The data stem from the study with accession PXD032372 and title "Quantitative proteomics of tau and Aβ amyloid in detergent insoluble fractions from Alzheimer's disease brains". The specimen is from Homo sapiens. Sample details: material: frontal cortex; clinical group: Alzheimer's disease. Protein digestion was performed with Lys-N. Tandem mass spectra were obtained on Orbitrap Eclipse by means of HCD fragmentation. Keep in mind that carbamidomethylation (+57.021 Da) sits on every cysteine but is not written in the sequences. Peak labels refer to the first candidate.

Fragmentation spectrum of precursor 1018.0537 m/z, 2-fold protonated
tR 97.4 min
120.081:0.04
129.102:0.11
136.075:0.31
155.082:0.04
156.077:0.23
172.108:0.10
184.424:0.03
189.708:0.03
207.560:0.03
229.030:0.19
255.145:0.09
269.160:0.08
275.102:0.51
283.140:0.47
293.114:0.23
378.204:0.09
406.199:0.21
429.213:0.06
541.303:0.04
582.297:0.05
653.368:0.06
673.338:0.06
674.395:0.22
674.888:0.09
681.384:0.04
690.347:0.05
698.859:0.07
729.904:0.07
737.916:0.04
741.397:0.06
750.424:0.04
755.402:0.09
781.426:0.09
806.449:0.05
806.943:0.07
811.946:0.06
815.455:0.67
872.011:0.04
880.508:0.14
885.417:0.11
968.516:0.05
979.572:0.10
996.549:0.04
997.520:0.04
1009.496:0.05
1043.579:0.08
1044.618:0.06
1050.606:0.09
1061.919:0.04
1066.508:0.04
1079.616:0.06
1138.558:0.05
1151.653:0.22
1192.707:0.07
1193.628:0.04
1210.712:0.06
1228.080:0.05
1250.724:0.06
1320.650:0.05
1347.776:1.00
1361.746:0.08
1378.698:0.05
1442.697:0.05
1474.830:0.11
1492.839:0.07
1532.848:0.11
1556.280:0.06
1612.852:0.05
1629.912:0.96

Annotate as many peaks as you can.
156.077 [y1+]; 269.160 [y2+]; 653.368 [y5+]; 781.426 [y6+]; 880.508 [y7+]; 979.572 [y8+]; 1050.606 [y9+]; 1151.653 [y10+]; 1250.724 [y11+]; 1347.776 [y12+]; 674.395 [y12++]; 1532.848 [y14+]; 1629.912 [y15+]; 815.455 [y15++]; 872.011 [y16++]; 293.114 [b2+]; 406.199 [b3+]; 729.904 [y13-NH3++]; 1612.852 [y15-NH3+]; 806.449 [y15-H2O++]; 806.943 [y15-NH3++]; 275.102 [b2-H2O+]; 1138.558 [b11-NH3+]; 378.204 [a3+]; 155.082 [int. PG]; 283.140 [int. PGQ]; 136.075 [immonium Y]

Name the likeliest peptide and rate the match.
1. (ac)-SYIPGQPVTAVVQRVEIH	0.99

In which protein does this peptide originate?
Tax1-binding protein 3 (TAX1BP3, O14907), residues 2 to 19.

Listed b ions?
b2 and b3.

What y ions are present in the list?
y1, y2, y5, y6, y7, y8, y9, y10, y11, y12, y14, y15 and y16.